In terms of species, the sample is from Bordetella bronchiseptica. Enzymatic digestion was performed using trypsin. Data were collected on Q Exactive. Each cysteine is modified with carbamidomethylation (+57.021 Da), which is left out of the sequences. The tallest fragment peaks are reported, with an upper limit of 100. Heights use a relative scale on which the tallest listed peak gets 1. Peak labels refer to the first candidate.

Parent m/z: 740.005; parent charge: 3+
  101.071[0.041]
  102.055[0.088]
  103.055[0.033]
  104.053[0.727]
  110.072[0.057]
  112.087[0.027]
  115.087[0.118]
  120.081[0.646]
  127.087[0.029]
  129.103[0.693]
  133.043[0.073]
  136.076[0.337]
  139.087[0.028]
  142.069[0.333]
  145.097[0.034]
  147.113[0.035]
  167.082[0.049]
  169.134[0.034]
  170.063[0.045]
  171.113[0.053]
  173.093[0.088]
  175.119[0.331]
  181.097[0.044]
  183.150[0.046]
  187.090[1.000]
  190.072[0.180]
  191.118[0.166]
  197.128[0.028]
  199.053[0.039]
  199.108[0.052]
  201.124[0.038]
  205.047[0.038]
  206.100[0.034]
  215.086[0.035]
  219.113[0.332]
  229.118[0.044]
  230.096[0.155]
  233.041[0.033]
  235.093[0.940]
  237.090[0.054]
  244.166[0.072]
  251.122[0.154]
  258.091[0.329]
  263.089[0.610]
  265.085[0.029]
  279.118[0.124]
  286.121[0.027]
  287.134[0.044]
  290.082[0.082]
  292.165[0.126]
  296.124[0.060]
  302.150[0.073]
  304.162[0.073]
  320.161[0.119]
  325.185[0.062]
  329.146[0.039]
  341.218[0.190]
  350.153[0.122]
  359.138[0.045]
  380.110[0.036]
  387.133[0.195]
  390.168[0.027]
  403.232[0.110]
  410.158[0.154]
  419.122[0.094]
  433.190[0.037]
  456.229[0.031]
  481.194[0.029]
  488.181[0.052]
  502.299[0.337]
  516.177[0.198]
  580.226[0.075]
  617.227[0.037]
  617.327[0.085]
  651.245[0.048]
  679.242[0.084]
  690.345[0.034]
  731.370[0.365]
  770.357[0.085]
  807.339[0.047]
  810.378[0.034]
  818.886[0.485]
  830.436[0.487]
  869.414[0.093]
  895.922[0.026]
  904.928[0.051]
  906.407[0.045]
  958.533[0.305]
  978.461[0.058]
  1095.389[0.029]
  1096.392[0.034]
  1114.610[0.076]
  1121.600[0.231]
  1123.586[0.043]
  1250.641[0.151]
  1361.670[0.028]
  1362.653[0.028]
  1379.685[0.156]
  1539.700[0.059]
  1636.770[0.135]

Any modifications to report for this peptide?
No modifications to list.

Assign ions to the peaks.
175.12 [y(1) +R] | 304.16 [y(2) +E] | 403.23 [y(3) +V] | 502.30 [y(4) +V] | 617.33 [y(5) +D] | 731.37 [y(6) +N] | 830.44 [y(7) +V] | 958.53 [y(8) +K] | 1121.60 [y(9) +Y] | 1250.64 [y(10) +E] | 1379.69 [y(11) +E] | 690.35 [y(11)^2+] | 1539.70 [y(12) +C] | 770.36 [y(12)^2+] | 1636.77 [y(13) +P] | 818.89 [y(13)^2+] | 869.41 [y(14)^2+ +T] | 904.93 [y(15)^2+ +A] | 978.46 [y(16)^2+ +F] | 263.09 [b(2) +MM] | 410.16 [b(3) +F] | 481.19 [b(4) +A] | 287.13 [y(2)-NH3] | 1361.67 [y(11)-H2O] | 1362.65 [y(11)-NH3] | 810.38 [y(13)-NH3^2+] | 895.92 [y(15)-H2O^2+] | 235.09 [a(2)] | 145.10 [int AT-CO] | 171.11 [int TP-CO] | 173.09 [int AT] | 181.10 [int TP-H2O] | 191.12 [int FA-CO] | 199.11 [int TP] | 201.12 [int VE-CO] | 219.11 [int FA] | 229.12 [int VE] | 230.10 [int PC-CO] | 251.12 [int MF-CO] | 258.09 [int PC] | 279.12 [int MF] | 290.08 [int CE] | 292.17 [int YK] | 302.15 [int FAT-H2O] | 320.16 [int FAT] | 329.15 [int VND] | 350.15 [int MFA] | 359.14 [int TPC] | 387.13 [int PCE] | 419.12 [int CEE] | 488.18 [int TPCE] | 516.18 [int PCEE] | 679.24 [int PCEEY] | 807.34 [int PCEEYK] | 102.06 [immonium E] | 104.05 [immonium M] | 112.09 [immonium R-NH3] | 120.08 [immonium F] | 133.04 [immonium C(cam)] | 136.08 [immonium Y]

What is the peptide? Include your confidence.
MMFATPCEEYKVNDVVER, probability 99%